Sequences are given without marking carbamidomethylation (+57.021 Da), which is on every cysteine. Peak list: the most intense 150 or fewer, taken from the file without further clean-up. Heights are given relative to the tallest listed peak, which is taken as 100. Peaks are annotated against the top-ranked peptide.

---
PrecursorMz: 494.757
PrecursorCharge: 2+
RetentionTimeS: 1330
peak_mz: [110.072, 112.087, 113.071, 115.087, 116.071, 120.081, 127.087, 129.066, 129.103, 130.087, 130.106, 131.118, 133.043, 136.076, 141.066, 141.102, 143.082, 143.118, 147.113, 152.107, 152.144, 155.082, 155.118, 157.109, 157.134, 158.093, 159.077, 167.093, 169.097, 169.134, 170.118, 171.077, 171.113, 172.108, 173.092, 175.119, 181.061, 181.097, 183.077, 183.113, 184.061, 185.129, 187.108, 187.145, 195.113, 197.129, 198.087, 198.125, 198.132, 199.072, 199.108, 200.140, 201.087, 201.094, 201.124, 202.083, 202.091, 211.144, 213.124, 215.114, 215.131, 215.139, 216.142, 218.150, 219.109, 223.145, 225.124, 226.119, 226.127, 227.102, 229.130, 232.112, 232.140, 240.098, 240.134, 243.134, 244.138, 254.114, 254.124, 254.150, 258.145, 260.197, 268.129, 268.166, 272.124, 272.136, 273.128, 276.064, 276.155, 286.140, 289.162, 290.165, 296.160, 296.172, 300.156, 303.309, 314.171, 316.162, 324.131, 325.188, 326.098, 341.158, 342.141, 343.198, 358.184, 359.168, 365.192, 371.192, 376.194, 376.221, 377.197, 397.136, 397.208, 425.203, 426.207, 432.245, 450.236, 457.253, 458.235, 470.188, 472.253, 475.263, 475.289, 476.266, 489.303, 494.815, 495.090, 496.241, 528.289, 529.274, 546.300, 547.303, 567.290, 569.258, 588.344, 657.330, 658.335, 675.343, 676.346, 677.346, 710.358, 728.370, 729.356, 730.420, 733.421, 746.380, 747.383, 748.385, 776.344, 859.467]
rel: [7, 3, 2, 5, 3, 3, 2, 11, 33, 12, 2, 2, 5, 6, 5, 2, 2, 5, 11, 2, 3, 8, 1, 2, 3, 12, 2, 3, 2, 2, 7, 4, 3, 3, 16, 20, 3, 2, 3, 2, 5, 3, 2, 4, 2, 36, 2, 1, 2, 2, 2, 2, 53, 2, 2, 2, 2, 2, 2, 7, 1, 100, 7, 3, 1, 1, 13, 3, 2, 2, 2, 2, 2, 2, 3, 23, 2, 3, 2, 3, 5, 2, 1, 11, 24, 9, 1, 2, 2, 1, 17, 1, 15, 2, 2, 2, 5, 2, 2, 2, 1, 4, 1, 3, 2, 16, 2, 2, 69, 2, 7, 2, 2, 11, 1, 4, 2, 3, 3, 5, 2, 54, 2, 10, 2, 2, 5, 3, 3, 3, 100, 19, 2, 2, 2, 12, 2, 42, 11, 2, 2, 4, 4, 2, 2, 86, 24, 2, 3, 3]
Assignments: y1 at 175.119; y2 at 232.140; y3 at 289.162; y4 at 376.194; y5 at 475.263; y6 at 546.300; y7 at 675.343; y8 at 746.380; y9 at 859.467; b2 at 243.134; b3 at 314.171; y1-H2O at 157.109; y1-NH3 at 158.093; y2-NH3 at 215.114; y3-NH3 at 272.136; y4-H2O at 358.184; y4-NH3 at 359.168; y5-H2O at 457.253; y5-NH3 at 458.235; y5-H2O^2 at 229.130; y6-H2O at 528.289; y6-NH3 at 529.274; y7-H2O at 657.330; y8-H2O at 728.370; y8-NH3 at 729.356; b2-H2O at 225.124; b3-H2O at 296.160; b4-H2O at 425.203; a2 at 215.139; internal AV-CO at 143.118; internal LA-CO at 157.134; internal VS-H2O at 169.097; internal AV at 171.113; internal AE-CO at 173.092; internal AE-H2O at 183.077; internal LA at 185.129; internal VS at 187.108; internal AE at 201.087; internal SGG at 202.083; internal AVS-H2O at 240.134; internal AEA-H2O at 254.114; internal AVS at 258.145; internal AEA at 272.124; internal EAV at 300.156; internal AEAV at 371.192; immonium R-NH3 at 112.087; a2 13C at 216.142; b2-H2O 13C at 226.127; b2 13C at 244.138; internal AEA 13C at 273.128; y3 13C at 290.165; y4 13C at 377.197; b4-H2O 13C at 426.207; y5 13C at 476.266; y6 13C at 547.303; y7-H2O 13C at 658.335; y7 13C at 676.346; y7 13C2 at 677.346; y8 13C at 747.383; y8 13C2 at 748.385
Ranked matches:
1. ELAEAVSGGR (0.99)
Calculated mass: 987.4985 Da
Bonds covered: 9 of 9
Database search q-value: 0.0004
Observed mass: 987.499 Da

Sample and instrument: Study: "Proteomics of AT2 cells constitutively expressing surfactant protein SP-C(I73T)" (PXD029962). Taxon: Mus musculus. AT2 cells isolated, proteins extracted by MPLEx, reduced, alkylated, trypsin digested, C18 desalted; nanoLC (70 cm C18) on Q Exactive HF-X, data-dependent HCD, label-free. The protease here was trypsin. The technique used to fragment the peptides was HCD.